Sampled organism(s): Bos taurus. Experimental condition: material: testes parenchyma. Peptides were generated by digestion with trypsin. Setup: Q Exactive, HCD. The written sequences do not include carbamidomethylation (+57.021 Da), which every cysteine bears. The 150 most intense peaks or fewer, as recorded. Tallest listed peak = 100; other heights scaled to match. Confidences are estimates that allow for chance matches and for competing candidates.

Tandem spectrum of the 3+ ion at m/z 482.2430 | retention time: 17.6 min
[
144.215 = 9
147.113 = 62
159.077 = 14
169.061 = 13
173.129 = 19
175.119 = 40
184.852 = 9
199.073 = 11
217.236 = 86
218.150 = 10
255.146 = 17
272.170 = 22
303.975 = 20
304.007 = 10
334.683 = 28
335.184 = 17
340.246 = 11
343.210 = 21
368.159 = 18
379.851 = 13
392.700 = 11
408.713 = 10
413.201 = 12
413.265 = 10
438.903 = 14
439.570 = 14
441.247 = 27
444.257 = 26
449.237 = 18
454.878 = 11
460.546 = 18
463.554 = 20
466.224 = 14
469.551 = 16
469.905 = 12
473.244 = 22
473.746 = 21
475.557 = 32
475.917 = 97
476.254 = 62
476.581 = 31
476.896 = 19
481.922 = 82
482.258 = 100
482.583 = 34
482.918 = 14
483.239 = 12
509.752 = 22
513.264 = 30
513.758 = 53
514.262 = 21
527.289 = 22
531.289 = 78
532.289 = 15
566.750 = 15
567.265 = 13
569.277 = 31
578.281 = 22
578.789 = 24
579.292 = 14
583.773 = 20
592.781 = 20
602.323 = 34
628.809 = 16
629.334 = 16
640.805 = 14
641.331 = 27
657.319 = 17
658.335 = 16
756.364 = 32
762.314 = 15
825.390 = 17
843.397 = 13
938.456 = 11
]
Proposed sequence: IRDAANDSASTAPR
Confidence: 99%
Other possibilities: nothing close
Mods: none; Precursor mass error: +0.4 ppm; Matched intensity: 21%; Cleavages seen: 9 of 13; Protein match: Oxidation resistance protein 1 (OXR1, A5PKL1)
Peak assignments: 531.289 y5 | 175.119 y1 | 602.323 y6 | 756.364 b7 | 641.331 b6 | 444.257 y4 | 527.289 b5 | 272.170 y2 | 343.210 y3 | 657.319 y13-18^2 | 255.146 y2-17 | 825.390 b8-18 | 532.289 y5 isotope | 843.397 b8 | 413.201 b8-18^2